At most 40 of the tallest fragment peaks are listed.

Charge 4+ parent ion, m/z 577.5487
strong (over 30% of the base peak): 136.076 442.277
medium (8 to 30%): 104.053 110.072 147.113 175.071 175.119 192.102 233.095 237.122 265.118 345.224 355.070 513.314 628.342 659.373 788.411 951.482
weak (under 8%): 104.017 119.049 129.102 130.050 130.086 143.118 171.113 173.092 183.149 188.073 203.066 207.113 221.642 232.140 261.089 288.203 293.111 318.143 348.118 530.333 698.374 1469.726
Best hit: YTAVVHGLISHDDGTIDAPIGR
Conf.: 0.90
Runners-up: none
PTMs: none; Chemical formula: C101H159N29O33; Theoretical neutral mass: 2306.1655 Da; Error: +0.1 ppm; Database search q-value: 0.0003; Source protein: Uncharacterized RNA pseudouridine synthase YlyB (ylyB, Q45480); Residues: 170-191; Observed mass: 2306.166 Da; Order not fixed by the main ion series: Y1-T2, A3-I16
Ions assigned: H immonium at 110.072; Y immonium at 136.076; internal AV-CO at 143.118; internal AV at 171.113; internal TA at 173.092; y1 at 175.119; y4^2+ at 221.642; y2 at 232.140; a2 at 237.122; b2 at 265.118; b3-H2O at 318.143; y3 at 345.224; y4 at 442.277; y5 at 513.314; y6 at 628.342

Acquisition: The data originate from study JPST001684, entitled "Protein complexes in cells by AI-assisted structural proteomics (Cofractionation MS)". Source organism: Bacillus subtilis subsp. subtilis str. 168. The sample: strain: 168. Proteins were proteolysed with trypsin. The instrument used was Q Exactive.